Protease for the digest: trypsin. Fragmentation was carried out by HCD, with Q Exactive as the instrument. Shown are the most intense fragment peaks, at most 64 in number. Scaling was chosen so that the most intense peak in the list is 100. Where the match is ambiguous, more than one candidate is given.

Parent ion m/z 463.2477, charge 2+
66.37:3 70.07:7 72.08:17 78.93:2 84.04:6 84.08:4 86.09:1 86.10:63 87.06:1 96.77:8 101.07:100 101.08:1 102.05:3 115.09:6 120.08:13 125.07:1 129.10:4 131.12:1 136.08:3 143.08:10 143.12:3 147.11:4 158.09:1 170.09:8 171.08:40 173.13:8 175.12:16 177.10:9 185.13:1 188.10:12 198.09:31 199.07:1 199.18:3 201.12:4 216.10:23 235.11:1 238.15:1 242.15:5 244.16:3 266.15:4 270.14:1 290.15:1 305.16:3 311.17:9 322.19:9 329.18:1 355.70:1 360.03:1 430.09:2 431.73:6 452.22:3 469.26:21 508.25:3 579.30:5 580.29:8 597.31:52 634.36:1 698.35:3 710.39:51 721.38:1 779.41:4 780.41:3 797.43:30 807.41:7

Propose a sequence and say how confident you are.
{"(cam)-ASIQFFR": 0.85}

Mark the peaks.
imm Q-NH3 = 84.04, imm L/I = 86.10, a1 = 101.07, imm F = 120.08, y1-NH3 = 158.09, internal-SI-CO = 173.13, y1 = 175.12, a2 = 188.10, b2-H2O = 198.09, internal-SI = 201.12, b2 = 216.10, internal-IQ = 242.15, y2-NH3 = 305.16, b3-H2O = 311.17, y2 = 322.19, b3 = 329.18, y5^2 = 355.70, y3-NH3 = 452.22, y3 = 469.26, y4-H2O = 579.30, y4-NH3 = 580.29, y4 = 597.31, y5 = 710.39, y6-H2O = 779.41, y6-NH3 = 780.41, y6 = 797.43

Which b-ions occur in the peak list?
b2 and b3.